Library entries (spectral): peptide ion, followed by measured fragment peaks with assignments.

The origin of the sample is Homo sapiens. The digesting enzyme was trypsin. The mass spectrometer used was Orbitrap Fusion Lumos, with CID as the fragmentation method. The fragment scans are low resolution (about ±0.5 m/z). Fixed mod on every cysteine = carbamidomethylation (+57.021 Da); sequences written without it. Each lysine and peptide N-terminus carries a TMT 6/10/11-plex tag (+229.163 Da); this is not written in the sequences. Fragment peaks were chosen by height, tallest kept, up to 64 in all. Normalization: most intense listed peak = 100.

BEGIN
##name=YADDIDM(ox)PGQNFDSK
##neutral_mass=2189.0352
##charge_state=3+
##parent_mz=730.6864
m/z	rel. int.	ion
263.10	2
283.22	9
376.31	8	y1
380.23	3
397.29	4
463.34	27	y2
464.32	3
475.36	2
526.34	3	b7-H2O^2+
535.31	10	b7^2+
544.28	4
552.82	26
560.71	5
561.45	100	y8^2+
578.41	32	y3
579.39	5
603.30	4	b9-H2O^2+
612.26	4	b9^2+
620.99	3
626.38	4
634.96	16	y9^2+
659.35	6
667.34	2	b10-H2O^2+
676.16	10	b10^2+
683.63	4
692.46	10	y10^2+
694.49	7	b4
697.82	4
698.86	3
701.32	2
703.64	10
707.36	4	y4-H2O
707.97	2
709.57	13
710.99	3
713.00	3
713.84	2
719.12	16
721.81	3
725.50	5	y4
797.79	5
798.60	3
806.86	44	b12^2+ or y12^2+
807.47	32	b5
810.78	2
822.53	4	y5-NH3
839.50	26	y5
840.47	4	y5 isotope
846.32	4
864.40	3
908.09	8	b14^2+
922.50	18	b6
923.46	3	b6 isotope
950.52	2	y6-NH3
967.52	3	y6
982.13	4
1051.55	2	b7-H2O
1068.80	4
1069.55	94	b7
1070.51	16	b7 isotope
1104.58	4	y8-NH3
1121.64	9	y8
1223.62	3	b9
1351.65	3	b10
END
Estimated probability: 99%

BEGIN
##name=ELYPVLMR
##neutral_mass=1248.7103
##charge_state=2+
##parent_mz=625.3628
m/z	rel. int.	ion
217.13	3
230.19	16
289.16	13	y2-NH3
306.20	4	y2
331.21	17	a1
359.17	49	b1
366.74	10
376.27	10
402.27	20	y3-NH3
416.22	3
419.29	6	y3
444.34	10	a2
447.25	5
450.49	4
471.62	3
472.37	55	b2
496.84	8
514.62	3
515.34	8
550.23	4
550.87	12
554.26	14
560.28	10
561.26	12
568.26	3
572.93	3
581.03	5
589.73	31
593.47	3
595.43	5
598.38	7	y5-NH3
601.56	4
602.49	7
603.53	5
604.36	6
607.45	25	a3
608.86	3
613.70	4
615.45	43	y5
616.47	30
635.43	77	b3
689.50	15
690.46	13
732.50	7	b4
750.17	3
778.51	48	y6
779.57	3	y6 isotope
803.54	10	a5
831.54	100	b5
874.45	6
891.59	71	y7
892.46	5	y7 isotope
916.69	5	a6
944.63	88	b6
1002.57	4
1020.63	26
1047.65	4	a7
1074.69	5
1075.70	44	b7
1091.64	54
1092.64	52
1093.64	26
1094.69	35
1095.67	35
END
Estimated probability: 99%

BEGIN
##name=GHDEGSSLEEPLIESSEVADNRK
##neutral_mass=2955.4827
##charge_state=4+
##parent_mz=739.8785
m/z	rel. int.	ion
323.68	2
334.65	2
363.32	3
376.32	3	y1
397.75	2
406.74	2
432.26	7
441.28	14	b7-H2O^2+
450.29	5
483.99	2
492.69	3
497.84	14	b8-H2O^2+
506.76	4
523.43	3
539.32	2	b3
557.24	2
562.32	2
563.15	27	y13^3+
571.44	26	b9^2+
574.46	5
592.65	2
593.64	2
617.89	12	y9^2+
618.52	2
622.07	3
626.84	3
627.58	2
635.97	60	b10^2+
636.99	2
646.50	3	y3
649.34	2
652.49	2
682.56	22	y10^2+
684.43	7	b11^2+
703.60	3
707.85	3
721.09	3
721.94	7
727.94	12
731.05	4
757.52	5
758.50	5
759.49	3
782.46	2
784.60	2
795.64	6	y12^2+
797.60	5	b13^2+
812.45	3	b6
844.18	100	y13^2+
862.05	3	b14^2+
899.59	5
908.49	16	y14^2+
909.09	13
964.23	4
973.28	39	y15^2+
1011.52	2
1012.59	6	b8
1029.51	4
1030.13	3
1073.23	3	y17^2+
1141.58	4	b9
1145.30	2	y19^2+
1270.61	9	b10
1271.63	4	b10 isotope
END
Estimated probability: 99%